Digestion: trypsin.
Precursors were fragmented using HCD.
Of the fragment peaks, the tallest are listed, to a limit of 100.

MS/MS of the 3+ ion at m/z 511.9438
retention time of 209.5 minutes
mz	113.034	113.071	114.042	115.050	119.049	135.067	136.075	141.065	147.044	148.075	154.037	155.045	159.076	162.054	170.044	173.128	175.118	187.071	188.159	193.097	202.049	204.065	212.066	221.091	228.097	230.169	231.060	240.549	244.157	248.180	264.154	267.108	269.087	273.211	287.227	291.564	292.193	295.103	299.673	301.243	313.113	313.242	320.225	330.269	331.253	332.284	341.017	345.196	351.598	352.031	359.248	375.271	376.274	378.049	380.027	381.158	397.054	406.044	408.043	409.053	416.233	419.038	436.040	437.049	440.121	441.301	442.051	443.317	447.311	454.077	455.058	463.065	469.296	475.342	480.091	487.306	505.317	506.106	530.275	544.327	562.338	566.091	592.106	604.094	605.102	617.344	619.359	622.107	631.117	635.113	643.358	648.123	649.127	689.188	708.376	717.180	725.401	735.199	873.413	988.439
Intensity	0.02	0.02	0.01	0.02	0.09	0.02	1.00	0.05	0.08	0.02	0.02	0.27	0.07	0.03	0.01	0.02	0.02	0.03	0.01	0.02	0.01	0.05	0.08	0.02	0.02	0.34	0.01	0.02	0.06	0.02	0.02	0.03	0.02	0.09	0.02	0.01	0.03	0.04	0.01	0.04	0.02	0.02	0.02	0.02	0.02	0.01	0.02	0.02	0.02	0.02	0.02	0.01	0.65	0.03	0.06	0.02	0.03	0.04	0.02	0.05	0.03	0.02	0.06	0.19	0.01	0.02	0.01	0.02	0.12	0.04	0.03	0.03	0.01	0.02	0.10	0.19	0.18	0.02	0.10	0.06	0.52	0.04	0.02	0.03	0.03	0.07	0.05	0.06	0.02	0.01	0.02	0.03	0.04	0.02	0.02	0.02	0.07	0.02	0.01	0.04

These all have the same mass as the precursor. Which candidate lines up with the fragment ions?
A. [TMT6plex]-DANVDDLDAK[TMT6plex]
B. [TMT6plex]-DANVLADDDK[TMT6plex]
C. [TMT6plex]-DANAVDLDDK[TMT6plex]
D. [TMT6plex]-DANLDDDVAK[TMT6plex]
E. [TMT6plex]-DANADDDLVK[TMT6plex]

Answer: D

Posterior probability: 0.99
Peak assignments:
230.17 → cleaved tag
345.20 → b1
359.25 → y1-NH3
376.27 → y1
416.23 → b2
447.31 → y2
530.28 → b3
643.36 → b4
873.41 → b6
988.44 → b7